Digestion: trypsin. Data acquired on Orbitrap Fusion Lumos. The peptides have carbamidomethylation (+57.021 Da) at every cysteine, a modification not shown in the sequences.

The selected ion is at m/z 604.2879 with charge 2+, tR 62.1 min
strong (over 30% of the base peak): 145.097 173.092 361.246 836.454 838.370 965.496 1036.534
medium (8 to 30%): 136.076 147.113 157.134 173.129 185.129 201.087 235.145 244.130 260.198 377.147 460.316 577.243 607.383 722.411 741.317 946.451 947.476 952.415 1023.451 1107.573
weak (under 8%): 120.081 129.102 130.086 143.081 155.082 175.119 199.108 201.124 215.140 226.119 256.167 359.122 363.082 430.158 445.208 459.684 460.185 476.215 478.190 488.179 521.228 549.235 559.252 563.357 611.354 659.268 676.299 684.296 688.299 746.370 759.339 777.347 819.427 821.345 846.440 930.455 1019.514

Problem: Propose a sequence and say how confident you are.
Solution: AIANPGYCWR - 0.99

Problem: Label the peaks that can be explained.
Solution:
imm. Y 136.076
a2 157.134
y1 175.119
b2 185.129
b3 256.167
y3 521.228
y4 684.296
y5 741.317
y6-17 821.345
y6 838.370
y7 952.415
y8 1023.451
Probable second peptide in the scan: TAAENDFVTLK [z=2] - y1 147.113, b2 173.092, b3 244.130, y2 260.198, y3 361.246, y4 460.316, y5 607.383, y6 722.411, y7 836.454, y8 965.496, y9 1036.534, y10 1107.573